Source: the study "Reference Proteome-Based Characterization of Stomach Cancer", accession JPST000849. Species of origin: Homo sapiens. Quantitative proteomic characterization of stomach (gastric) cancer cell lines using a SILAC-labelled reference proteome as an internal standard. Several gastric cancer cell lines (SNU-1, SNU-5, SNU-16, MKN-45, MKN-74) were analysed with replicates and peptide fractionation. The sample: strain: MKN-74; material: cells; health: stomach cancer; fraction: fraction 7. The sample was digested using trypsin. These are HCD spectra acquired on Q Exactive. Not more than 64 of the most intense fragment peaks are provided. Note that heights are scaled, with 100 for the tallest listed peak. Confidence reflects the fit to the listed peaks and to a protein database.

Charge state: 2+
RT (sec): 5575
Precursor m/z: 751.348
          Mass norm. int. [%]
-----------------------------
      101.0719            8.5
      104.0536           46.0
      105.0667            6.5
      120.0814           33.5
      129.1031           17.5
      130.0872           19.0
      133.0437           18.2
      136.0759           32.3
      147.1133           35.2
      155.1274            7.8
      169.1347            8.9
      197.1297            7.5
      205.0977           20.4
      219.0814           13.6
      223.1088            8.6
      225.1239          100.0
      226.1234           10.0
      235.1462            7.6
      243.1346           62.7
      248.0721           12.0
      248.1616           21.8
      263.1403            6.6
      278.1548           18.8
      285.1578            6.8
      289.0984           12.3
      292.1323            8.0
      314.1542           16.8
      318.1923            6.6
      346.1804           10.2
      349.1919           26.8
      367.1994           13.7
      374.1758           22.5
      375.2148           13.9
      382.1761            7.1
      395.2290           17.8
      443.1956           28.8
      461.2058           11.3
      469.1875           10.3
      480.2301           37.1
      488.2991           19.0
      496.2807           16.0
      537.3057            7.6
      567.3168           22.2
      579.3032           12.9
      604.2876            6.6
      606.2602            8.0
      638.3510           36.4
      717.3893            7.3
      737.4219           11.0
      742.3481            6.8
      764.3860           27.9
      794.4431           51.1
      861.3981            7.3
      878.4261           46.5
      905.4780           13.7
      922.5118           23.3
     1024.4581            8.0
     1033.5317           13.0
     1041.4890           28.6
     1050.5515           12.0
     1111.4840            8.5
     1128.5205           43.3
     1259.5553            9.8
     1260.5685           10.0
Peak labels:
y(1)+ +K 147.11
y(2)+ +M 278.15
y(3)+ +A 349.19
y(4)+ +M 480.23
y(5)+ +V 579.30
y(8)+ +GGA 764.39
y(9)+ +N 878.43
y(10)+ +Y 1041.49
y(11)+ +S 1128.52
y(12)+ +M 1259.56
b(2)+ +[Acetyl]-SI 243.13
b(3)+ +M 374.18
b(4)+ +S 461.21
y(1)-H2O+ 129.10
y(1)-NH3+ 130.09
y(9)-NH3+ 861.40
y(10)-NH3+ 1024.46
b(2)-H2O+ 225.12
b(4)-H2O+ 443.20
b(5)-H2O+ 606.26
a(3)+ 346.18
prec-H2O++ 742.35
internal MS 219.08
internal GGAV 285.16
immonium M 104.05
immonium Y 136.08
y(12)+ isotope 1260.57
Putative peptide: [Acetyl]-SIMSYNGGAVMAMK
Confidence in the match: high
Modifications: acetylation on the N-terminus; Explained intensity: 57%; Backbone bonds with an ion: 10 of 13; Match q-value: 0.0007; Protein's organism: Homo sapiens; Measured neutral mass: 1500.681 Da; Residues the ladder does not order: S1-I2, G7-A9